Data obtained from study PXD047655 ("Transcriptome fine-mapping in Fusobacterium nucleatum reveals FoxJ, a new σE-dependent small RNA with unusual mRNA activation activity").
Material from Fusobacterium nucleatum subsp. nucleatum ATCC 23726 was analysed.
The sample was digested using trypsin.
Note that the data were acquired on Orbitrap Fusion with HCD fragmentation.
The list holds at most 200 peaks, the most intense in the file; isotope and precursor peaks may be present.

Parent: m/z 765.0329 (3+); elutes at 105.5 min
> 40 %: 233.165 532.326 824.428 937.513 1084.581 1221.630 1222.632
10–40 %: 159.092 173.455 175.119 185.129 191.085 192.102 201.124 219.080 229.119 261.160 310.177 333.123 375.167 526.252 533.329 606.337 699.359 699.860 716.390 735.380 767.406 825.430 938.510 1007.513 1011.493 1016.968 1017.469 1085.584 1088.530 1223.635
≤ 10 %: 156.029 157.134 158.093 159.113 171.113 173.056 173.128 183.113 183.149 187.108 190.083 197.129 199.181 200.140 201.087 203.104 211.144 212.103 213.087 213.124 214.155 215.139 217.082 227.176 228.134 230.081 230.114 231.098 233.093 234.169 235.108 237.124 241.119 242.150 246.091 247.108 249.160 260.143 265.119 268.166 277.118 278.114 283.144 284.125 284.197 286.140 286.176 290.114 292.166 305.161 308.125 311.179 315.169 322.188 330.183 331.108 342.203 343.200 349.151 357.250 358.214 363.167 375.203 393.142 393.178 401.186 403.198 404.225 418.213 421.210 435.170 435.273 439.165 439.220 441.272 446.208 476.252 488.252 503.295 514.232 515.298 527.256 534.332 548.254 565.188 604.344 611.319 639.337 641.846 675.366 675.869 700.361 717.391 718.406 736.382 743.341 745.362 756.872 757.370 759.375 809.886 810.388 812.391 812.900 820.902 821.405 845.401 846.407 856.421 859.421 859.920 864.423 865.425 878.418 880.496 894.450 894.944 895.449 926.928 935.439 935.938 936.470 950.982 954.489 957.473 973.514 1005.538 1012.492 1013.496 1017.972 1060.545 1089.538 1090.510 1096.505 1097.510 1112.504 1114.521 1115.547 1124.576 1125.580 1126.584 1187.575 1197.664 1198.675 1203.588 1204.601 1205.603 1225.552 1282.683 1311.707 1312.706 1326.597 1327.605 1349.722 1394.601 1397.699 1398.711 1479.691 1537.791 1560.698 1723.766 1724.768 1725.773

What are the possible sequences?
LFYNDQN[Deamidated]DRISTWISEYK - high

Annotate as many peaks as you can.
159.092 imm W, 233.165 a2+, 234.169 a2+ iso1, 261.160 b2+, 292.166 y2-H2O+, 310.177 y2+, 311.179 y2+ iso1, 375.167 internal STW, 393.142 internal YND, 421.210 y3-H2O+, 439.220 y3+, 488.252 internal ISTW, 526.252 y4+, 527.256 y4+ iso1, 639.337 y5+, 641.846 y10++, 699.359 y11++, 699.860 y11++ iso1, 700.361 y11++ iso2, 756.872 y12++, 757.370 y12++ iso1, 812.391 y13-NH3++, 812.900 y13-NH3++ iso1, 820.902 y13++, 821.405 y13++ iso1, 878.418 y14++, 926.928 y15-NH3++, 935.439 y15++, 935.938 y15++ iso1, 1016.968 y16++, 1017.469 y16++ iso1, 1017.972 y16++ iso2, 1090.510 y17++, 1282.683 y10+, 1397.699 y11+, 1398.711 y11+ iso1

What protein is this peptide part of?
ParB/Sulfiredoxin domain-containing protein (HMPREF0397_1791, D5RF06), residues 41 to 58.